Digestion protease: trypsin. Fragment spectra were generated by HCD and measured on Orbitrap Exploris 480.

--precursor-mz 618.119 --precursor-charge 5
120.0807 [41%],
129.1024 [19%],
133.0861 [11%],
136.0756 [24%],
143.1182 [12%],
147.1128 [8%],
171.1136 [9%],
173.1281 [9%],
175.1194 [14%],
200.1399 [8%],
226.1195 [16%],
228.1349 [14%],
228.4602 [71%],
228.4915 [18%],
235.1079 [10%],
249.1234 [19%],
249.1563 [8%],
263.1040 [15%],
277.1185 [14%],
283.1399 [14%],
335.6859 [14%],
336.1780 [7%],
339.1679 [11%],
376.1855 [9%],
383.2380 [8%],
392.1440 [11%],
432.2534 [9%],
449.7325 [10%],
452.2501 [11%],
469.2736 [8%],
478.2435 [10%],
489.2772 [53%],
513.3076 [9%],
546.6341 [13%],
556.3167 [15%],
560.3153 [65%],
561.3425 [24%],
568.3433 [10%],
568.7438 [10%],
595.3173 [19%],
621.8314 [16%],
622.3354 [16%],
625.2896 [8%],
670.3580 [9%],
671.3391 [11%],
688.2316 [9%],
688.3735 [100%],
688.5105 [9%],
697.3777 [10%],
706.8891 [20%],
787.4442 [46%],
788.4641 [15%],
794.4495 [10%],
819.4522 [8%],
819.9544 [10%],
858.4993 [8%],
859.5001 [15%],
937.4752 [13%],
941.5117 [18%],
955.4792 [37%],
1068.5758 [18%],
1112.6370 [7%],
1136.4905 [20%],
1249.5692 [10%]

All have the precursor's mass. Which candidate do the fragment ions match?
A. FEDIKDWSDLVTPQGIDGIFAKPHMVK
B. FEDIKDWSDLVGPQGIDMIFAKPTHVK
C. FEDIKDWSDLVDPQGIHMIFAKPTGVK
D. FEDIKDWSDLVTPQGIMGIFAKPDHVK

D fits best. Ion matches (b and y): 12 for A, 9 for B, 8 for C and 17 for D.

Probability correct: 99%
Explained peaks: [(147.1128, "y1"), (383.2380, "y3"), (595.3173, "y5"), (794.4495, "y7"), (941.5117, "y8"), (556.3167, "y10++"), (621.8314, "y11++"), (706.8891, "y13++"), (819.4522, "y15++"), (546.6341, "y15+++"), (937.4752, "y25+++"), (277.1185, "b2"), (392.1440, "b3"), (1136.4905, "b9"), (568.7438, "b9++"), (1249.5692, "b10"), (625.2896, "b10++"), (129.1024, "y1-H2O"), (1068.5758, "y20-NH3++"), (249.1234, "a2"), (283.1399, "int(PQG)"), (120.0807, "immonium F"), (622.3354, "y11++ isotope"), (819.9544, "y15++ isotope")]